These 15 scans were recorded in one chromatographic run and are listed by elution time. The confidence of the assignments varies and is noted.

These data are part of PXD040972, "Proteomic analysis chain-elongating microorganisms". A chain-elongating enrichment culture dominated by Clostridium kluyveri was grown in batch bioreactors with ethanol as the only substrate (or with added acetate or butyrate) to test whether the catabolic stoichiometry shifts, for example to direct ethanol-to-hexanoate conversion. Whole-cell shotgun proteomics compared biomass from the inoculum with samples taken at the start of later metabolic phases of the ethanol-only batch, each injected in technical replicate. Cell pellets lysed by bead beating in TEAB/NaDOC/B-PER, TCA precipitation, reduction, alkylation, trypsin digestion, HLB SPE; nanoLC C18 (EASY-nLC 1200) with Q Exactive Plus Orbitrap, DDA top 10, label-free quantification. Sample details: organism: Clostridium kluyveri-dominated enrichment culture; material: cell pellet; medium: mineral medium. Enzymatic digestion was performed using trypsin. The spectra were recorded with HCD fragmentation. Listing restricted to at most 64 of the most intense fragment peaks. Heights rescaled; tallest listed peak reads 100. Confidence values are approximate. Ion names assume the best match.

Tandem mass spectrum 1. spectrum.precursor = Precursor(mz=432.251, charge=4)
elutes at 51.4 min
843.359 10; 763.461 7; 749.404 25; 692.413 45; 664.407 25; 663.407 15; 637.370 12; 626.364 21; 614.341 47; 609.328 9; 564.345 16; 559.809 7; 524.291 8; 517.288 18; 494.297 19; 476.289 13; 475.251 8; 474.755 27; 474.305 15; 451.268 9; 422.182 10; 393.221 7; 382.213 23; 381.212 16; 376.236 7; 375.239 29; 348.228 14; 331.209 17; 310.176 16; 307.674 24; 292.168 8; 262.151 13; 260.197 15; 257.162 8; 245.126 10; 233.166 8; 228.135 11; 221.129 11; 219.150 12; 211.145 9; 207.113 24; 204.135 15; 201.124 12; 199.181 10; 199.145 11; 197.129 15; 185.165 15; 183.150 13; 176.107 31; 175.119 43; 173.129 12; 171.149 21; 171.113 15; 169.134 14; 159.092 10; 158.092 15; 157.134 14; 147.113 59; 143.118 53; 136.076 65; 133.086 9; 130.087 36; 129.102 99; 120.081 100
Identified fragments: 129.102 -> y1-H2O, 130.087 -> y1-NH3, 136.076 -> Imm-Y, 147.113 -> y1, 228.135 -> GVA internal, 292.168 -> y2-H2O, 310.176 -> y2, 381.212 -> y3, 382.213 -> b6++, 474.755 -> b9++, 476.289 -> y4-H2O, 494.297 -> y4, 524.291 -> b10++, 559.809 -> b11++, 609.328 -> b5-NH3, 626.364 -> b5
Peptide matches:
1) REIINHAGGVAIIAYK selected as M+1 (99%)

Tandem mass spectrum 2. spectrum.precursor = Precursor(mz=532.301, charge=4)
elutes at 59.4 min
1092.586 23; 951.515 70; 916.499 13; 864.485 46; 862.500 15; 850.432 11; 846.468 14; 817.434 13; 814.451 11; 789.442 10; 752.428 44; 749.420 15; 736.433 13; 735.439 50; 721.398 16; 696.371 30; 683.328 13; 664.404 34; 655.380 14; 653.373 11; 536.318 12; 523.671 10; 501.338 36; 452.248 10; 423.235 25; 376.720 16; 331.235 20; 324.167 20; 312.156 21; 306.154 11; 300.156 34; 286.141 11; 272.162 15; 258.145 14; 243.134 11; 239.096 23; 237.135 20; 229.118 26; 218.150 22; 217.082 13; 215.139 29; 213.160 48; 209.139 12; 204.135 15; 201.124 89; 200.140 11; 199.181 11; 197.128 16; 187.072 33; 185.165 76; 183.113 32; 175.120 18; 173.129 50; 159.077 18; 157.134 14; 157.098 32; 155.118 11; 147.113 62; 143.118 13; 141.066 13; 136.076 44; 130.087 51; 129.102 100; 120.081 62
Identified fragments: 129.102 -> a2, 130.087 -> y1-NH3, 147.113 -> y1, 157.098 -> b2, 258.145 -> a3, 286.141 -> b3, 300.156 -> GEL internal, 306.154 -> SVH-H2O internal, 324.167 -> SVH internal, 423.235 -> VSVH internal, 721.398 -> y12++, 752.428 -> b14-NH3++, 814.451 -> y14++, 1092.586 -> y9
Peptide matches:
1) VGELVSVHVIPRPHTDIEK selected as M+1 (90%)

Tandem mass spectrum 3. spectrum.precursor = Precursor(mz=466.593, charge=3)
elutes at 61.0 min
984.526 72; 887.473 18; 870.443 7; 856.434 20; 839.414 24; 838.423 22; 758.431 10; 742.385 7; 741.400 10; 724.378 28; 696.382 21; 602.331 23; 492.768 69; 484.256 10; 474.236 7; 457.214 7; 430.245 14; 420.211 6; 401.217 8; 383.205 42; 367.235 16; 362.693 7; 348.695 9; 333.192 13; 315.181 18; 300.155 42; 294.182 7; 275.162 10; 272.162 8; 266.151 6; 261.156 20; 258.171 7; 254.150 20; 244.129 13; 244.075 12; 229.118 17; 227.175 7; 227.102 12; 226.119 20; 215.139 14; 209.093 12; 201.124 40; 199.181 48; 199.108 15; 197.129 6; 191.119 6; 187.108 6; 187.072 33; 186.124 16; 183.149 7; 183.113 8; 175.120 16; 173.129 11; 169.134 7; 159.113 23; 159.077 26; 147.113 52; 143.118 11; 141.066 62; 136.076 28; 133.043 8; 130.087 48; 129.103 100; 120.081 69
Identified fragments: 120.081 -> Imm-F, 129.103 -> y1-H2O, 130.087 -> y1-NH3, 147.113 -> y1, 159.077 -> a2, 187.072 -> b2, 244.129 -> y2-NH3, 261.156 -> y2, 272.162 -> a3, 300.155 -> b3, 383.205 -> PER internal, 484.256 -> y8-NH3++, 492.768 -> y8++, 602.331 -> y5, 724.378 -> PERPPF internal, 741.400 -> y6-NH3, 758.431 -> y6, 870.443 -> y7-NH3, 887.473 -> y7, 984.526 -> y8
Peptide matches:
1) ADLIPERPPFNK selected as M+1 (99%)

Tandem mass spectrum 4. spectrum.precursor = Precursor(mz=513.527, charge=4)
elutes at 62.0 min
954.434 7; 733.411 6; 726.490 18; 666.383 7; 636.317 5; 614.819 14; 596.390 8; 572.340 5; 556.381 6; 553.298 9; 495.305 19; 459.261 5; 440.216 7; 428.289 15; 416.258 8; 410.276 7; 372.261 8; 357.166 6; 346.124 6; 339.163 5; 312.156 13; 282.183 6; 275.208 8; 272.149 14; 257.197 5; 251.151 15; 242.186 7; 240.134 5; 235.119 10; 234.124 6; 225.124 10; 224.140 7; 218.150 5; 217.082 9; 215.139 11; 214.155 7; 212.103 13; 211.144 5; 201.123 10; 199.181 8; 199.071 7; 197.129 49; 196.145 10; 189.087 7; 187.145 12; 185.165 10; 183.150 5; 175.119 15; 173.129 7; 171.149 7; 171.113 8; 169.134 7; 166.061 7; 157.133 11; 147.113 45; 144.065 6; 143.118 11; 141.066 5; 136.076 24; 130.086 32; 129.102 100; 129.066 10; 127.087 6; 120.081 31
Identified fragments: 120.081 -> Imm-F, 129.102 -> y1-H2O, 130.086 -> y1-NH3, 147.113 -> y1, 214.155 -> a2, 224.140 -> b2-H2O, 225.124 -> b2-NH3, 257.197 -> y2-H2O, 275.208 -> y2, 339.163 -> b3-H2O, 346.124 -> SEE internal, 440.216 -> b4-H2O, 553.298 -> b5-H2O, 614.819 -> y10++, 666.383 -> b6-H2O, 733.411 -> y6
Peptide matches:
1) QLDTLLHPNFHSEELKK selected as M+2 (90%)

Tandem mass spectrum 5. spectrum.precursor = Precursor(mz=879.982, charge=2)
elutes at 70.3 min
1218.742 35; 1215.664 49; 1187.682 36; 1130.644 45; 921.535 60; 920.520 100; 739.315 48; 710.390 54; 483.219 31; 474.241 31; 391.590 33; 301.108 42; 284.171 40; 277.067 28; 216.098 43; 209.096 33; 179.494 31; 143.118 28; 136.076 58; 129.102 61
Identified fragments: 129.102 -> y1-H2O, 216.098 -> b2, 284.171 -> y2, 483.219 -> b6-NH3, 710.390 -> y6, 920.520 -> y8, 1130.644 -> y10, 1187.682 -> y11
Peptide matches:
1) NTGAGVAGPIPLPTDIHK selected as M+1 (90%)

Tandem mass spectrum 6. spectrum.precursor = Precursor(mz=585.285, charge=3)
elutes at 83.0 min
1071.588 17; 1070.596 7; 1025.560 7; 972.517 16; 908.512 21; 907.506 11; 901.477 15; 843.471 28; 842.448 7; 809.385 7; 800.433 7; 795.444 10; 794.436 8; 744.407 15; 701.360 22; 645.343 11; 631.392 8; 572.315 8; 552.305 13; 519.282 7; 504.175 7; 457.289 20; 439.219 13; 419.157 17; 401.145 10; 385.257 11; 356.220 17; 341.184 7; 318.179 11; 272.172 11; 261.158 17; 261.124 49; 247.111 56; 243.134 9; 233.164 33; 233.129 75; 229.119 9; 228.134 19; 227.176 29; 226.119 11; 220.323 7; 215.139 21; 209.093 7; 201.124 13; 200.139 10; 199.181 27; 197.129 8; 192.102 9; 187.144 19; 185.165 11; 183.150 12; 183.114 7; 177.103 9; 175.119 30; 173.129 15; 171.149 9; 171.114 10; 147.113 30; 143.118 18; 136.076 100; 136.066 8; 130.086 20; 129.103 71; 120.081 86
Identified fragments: 120.081 -> Imm-F, 136.076 -> Imm-Y, 175.119 -> y1, 272.172 -> y2, 457.289 -> y4, 504.175 -> b5-H2O, 572.315 -> y5, 645.343 -> y12++, 701.360 -> y6, 800.433 -> y7, 901.477 -> y8, 972.517 -> y9
Peptide matches:
1) EN[Deamidated]GYGFLATVEDGKPR (90%)

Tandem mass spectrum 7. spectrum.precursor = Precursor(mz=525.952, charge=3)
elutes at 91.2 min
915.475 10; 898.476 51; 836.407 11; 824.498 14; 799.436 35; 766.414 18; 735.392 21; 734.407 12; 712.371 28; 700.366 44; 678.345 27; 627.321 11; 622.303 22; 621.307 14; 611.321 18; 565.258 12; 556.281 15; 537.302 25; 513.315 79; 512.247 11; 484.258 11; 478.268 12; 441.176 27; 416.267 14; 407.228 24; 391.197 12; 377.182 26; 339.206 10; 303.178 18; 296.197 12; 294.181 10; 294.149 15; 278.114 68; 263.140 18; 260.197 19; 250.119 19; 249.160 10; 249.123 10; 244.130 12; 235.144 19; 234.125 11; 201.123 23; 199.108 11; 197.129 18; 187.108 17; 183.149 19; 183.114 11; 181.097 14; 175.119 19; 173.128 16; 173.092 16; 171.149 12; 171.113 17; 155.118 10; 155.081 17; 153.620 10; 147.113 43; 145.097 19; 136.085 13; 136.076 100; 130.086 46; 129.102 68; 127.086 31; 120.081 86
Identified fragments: 120.081 -> Imm-F, 129.102 -> y1-H2O, 130.086 -> y1-NH3, 136.076 -> Imm-Y, 147.113 -> y1, 244.130 -> b2, 260.197 -> y2, 377.182 -> VYN internal, 391.197 -> b3, 441.176 -> YNY internal, 537.302 -> y4, 565.258 -> b5, 678.345 -> b6, 700.366 -> y5, 799.436 -> y6
Peptide matches:
1) N[Deamidated]KFSSIVVYNYIK (98%)

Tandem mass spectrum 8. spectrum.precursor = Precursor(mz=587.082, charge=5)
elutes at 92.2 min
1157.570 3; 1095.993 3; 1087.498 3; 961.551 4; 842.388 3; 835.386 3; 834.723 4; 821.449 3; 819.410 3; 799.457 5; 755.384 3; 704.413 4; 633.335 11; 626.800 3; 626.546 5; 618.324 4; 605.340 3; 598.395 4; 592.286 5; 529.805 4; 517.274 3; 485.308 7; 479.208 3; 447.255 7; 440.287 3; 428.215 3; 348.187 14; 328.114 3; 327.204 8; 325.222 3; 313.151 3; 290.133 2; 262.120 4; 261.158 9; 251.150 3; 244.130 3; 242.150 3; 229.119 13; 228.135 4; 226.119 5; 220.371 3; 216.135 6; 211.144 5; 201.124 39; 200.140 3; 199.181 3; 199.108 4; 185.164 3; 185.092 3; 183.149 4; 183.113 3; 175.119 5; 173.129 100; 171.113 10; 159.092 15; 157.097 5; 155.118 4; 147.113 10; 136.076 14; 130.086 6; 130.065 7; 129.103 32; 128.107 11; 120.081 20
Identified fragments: 129.103 -> y1-H2O, 130.086 -> y1-NH3, 136.076 -> Imm-Y, 147.113 -> y1, 157.097 -> PS-CO internal, 159.092 -> Imm-W, 173.129 -> a2, 183.113 -> b2-H2O, 185.092 -> PS internal, 201.124 -> b2, 216.135 -> SK internal, 229.119 -> VE internal, 242.150 -> LQ internal, 244.130 -> y2-NH3, 251.150 -> HL internal, 261.158 -> y2, 348.187 -> y3, 428.215 -> PSKD internal, 447.255 -> y4, 633.335 -> y5, 819.410 -> y6, 834.723 -> y20+++
Peptide matches:
1) SIVEPSKDTTDYEHLQHMWWVSNK selected as M+1 (90%)

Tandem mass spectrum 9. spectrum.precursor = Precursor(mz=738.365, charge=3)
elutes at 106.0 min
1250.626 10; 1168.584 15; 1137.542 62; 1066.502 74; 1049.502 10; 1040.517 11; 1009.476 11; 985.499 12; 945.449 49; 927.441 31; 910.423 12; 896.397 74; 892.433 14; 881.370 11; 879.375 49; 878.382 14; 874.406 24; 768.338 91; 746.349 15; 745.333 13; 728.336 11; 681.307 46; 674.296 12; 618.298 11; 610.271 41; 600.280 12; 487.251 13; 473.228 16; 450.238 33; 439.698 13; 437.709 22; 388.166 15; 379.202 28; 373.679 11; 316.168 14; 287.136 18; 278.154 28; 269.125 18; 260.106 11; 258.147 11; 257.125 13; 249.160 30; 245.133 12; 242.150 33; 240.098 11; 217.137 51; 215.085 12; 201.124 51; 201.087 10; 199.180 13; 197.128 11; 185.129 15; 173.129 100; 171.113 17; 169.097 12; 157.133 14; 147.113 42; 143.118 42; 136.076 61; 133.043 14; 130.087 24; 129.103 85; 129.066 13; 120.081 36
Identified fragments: 129.066 -> AG internal, 129.103 -> y1-H2O, 130.087 -> y1-NH3, 133.043 -> Imm-C(cam), 143.118 -> GI-CO internal, 147.113 -> y1, 157.133 -> AI-CO internal, 171.113 -> GI internal, 173.129 -> a2, 185.129 -> AI internal, 201.124 -> b2, 242.150 -> IQ internal, 257.125 -> QQ internal, 258.147 -> b3, 269.125 -> GTQ-H2O internal, 278.154 -> y2, 287.136 -> GTQ internal, 379.202 -> y3, 439.698 -> y8-H2O++, 450.238 -> y4, 487.251 -> b5, 610.271 -> y5, 681.307 -> y6, 768.338 -> y7, 878.382 -> y8-H2O, 879.375 -> y8-NH3, 896.397 -> y8, 1009.476 -> y9, 1066.502 -> y10, 1137.542 -> y11, 1250.626 -> y12
Peptide matches:
1) TVGTQM[Oxidation]QQAIAGIQSAC[Carbamidomethyl]ATMK selected as M+2 (85%)

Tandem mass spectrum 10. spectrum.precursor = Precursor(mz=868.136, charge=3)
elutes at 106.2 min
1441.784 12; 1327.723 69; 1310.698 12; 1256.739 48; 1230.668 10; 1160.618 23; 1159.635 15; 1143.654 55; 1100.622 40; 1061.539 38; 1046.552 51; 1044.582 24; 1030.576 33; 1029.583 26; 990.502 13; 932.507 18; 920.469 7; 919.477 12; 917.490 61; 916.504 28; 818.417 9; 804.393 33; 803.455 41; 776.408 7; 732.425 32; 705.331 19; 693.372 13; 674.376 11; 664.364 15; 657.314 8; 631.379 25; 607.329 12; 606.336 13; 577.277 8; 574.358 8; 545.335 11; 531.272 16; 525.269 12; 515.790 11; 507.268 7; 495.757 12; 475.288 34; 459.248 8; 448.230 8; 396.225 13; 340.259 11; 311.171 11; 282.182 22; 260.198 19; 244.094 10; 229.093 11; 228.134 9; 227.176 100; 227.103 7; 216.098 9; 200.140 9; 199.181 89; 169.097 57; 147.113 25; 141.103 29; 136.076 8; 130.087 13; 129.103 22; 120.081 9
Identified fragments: 129.103 -> y1-H2O, 130.087 -> y1-NH3, 147.113 -> y1, 260.198 -> y2, 664.364 -> b12++, 693.372 -> y12-NH3++, 1160.618 -> y10, 1310.698 -> b12-NH3, 1327.723 -> b12
Peptide matches:
1) TGMNVQPKTLKELC[Carbamidomethyl]EIENIAAIK selected as M+2 (50%)

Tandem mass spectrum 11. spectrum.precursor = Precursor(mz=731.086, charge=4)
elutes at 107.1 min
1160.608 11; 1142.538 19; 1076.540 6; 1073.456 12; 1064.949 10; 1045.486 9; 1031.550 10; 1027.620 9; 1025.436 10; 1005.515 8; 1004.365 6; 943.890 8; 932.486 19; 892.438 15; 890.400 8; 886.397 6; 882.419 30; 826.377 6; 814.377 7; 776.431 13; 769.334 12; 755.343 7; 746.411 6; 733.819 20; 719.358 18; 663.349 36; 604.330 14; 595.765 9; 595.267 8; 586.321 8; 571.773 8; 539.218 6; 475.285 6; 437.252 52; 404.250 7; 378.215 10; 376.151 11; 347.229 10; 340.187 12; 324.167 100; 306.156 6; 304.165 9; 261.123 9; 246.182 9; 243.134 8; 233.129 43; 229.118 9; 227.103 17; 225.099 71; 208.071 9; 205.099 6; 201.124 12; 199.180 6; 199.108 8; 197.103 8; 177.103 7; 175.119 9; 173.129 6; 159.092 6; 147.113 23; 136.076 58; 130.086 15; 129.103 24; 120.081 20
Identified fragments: 129.103 -> y1-H2O, 130.086 -> y1-NH3, 136.076 -> Imm-Y, 147.113 -> y1, 173.129 -> TV-CO internal, 197.103 -> a2, 199.108 -> PE-CO internal, 201.124 -> TV internal, 225.099 -> b2, 227.103 -> PE internal, 233.129 -> PY-CO internal, 243.134 -> EL internal, 246.182 -> y2, 261.123 -> PY internal, 306.156 -> b3-H2O, 324.167 -> b3, 340.187 -> LPE internal, 347.229 -> y3, 437.252 -> b4, 475.285 -> y4, 539.218 -> PYYD internal, 571.773 -> y9++, 586.321 -> y5-H2O, 595.267 -> b10++, 595.765 -> b10++ isotope, 604.330 -> y5, 663.349 -> b6, 719.358 -> y6, 733.819 -> b12++, 769.334 -> b13++, 776.431 -> b7, 882.419 -> y7, 890.400 -> b15++, 1045.486 -> y8, 1064.949 -> y17-NH3++, 1073.456 -> y17++, 1142.538 -> y9
Peptide matches:
1) SHVLPELPYDYNALEPYYDEQTVK + a calcium ion in place of two protons (+37.947 Da) (site open) (90%)

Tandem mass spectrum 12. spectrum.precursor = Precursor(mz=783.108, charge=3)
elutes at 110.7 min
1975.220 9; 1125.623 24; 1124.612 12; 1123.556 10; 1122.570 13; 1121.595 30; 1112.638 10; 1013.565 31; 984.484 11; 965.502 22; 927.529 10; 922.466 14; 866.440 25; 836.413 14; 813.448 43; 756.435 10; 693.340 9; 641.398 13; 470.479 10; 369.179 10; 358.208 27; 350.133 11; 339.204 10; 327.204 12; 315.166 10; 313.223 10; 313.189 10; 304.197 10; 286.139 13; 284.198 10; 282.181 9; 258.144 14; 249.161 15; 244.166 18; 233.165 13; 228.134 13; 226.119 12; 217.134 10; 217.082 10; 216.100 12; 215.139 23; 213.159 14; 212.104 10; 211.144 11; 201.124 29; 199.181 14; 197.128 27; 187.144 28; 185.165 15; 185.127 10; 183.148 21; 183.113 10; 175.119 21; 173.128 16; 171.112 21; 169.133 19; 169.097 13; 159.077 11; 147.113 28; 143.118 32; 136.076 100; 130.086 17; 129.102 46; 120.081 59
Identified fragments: 129.102 -> y1-H2O, 130.086 -> y1-NH3, 147.113 -> y1, 169.133 -> a2, 197.128 -> b2, 244.166 -> y2, 258.144 -> SLG internal, 284.198 -> LAV internal, 286.139 -> LGD internal, 313.189 -> NVV internal, 358.208 -> y3, 641.398 -> y6, 756.435 -> y7, 813.448 -> y8, 866.440 -> b8, 965.502 -> b9, 1013.565 -> y10, 1112.638 -> y11, 1121.595 -> b11
Peptide matches:
1) VPVVENNNVVGIVSLGDLAVNPK selected as M+1 (99%)

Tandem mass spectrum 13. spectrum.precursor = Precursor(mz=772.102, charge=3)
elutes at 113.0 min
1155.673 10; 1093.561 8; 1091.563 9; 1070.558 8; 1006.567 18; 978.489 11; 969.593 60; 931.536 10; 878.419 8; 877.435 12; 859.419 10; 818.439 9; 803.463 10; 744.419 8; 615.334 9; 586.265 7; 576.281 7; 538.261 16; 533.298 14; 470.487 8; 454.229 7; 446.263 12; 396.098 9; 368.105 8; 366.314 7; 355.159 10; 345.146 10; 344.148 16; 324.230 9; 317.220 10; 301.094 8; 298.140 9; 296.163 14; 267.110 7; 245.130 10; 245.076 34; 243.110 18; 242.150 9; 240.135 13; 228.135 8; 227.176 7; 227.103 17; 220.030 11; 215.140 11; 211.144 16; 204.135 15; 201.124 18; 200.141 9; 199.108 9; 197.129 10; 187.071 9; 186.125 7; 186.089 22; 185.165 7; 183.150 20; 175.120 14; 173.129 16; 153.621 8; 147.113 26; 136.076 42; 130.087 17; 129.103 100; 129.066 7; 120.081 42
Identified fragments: 129.103 -> y1-H2O, 130.087 -> y1-NH3, 136.076 -> Imm-Y, 147.113 -> y1, 186.125 -> y2-H2O, 204.135 -> y2, 245.076 -> b2, 324.230 -> PIL internal, 344.148 -> b3, 446.263 -> y4, 533.298 -> y5, 586.265 -> b5, 859.419 -> b7-H2O, 877.435 -> b7, 969.593 -> y9
Peptide matches:
1) EDVLEKYPEIKPILLSLEGK selected as M+1 (90%)

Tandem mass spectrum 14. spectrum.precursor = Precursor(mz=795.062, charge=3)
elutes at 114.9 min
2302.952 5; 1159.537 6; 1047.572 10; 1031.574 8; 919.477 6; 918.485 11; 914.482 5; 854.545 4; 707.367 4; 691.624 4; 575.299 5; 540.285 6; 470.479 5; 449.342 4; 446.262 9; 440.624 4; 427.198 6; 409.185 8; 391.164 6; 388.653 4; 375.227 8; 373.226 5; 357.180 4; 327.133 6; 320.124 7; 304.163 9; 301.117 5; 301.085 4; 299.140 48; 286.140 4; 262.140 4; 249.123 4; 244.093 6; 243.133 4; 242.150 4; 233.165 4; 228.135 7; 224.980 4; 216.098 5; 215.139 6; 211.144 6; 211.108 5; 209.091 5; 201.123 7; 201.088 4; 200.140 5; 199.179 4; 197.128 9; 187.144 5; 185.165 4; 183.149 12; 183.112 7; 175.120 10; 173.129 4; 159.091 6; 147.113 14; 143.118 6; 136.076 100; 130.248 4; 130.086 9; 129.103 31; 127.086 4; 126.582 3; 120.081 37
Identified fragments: 120.081 -> Imm-F, 129.103 -> y1-H2O, 130.086 -> y1-NH3, 136.076 -> Imm-Y, 147.113 -> y1, 201.088 -> EA internal, 215.139 -> LE-CO internal, 243.133 -> LE internal, 262.140 -> y2, 286.140 -> DGI internal, 299.140 -> a2, 320.124 -> FDG internal, 327.133 -> b2, 373.226 -> PFK internal, 375.227 -> y3, 446.262 -> y4, 575.299 -> y5, 1047.572 -> y9
Peptide matches:
1) YYFDGIM[Oxidation]GPFKPYVLEAIDK selected as M+1 (90%)

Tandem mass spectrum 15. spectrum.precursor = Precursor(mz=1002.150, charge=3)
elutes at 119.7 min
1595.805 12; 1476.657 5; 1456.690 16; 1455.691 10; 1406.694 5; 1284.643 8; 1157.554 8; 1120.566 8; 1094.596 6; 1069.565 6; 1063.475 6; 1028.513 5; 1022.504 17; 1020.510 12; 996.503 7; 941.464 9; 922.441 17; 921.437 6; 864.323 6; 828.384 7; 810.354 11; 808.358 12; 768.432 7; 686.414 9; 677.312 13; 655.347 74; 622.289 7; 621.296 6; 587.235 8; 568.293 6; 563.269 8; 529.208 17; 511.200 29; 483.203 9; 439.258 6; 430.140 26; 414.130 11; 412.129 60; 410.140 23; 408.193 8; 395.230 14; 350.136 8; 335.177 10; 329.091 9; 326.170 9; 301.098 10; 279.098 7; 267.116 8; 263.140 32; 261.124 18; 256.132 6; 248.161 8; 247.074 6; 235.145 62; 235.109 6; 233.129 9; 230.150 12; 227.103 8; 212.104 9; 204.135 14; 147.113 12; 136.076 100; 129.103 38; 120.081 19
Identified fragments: 120.081 -> Imm-F, 129.103 -> y1-H2O, 136.076 -> Imm-Y, 147.113 -> y1, 230.150 -> y2-H2O, 235.145 -> a2, 248.161 -> y2, 263.140 -> b2, 326.170 -> PEV internal, 350.136 -> DYA internal, 395.230 -> y3, 408.193 -> PYF internal, 410.140 -> YMD internal, 439.258 -> PEVL internal, 655.347 -> y5, 768.432 -> y6, 1028.513 -> y8, 1157.554 -> y9, 1595.805 -> y13
Peptide matches:
1) VYMDYAATTYTKPEVLEEMIPYFTK selected as M+1 (90%)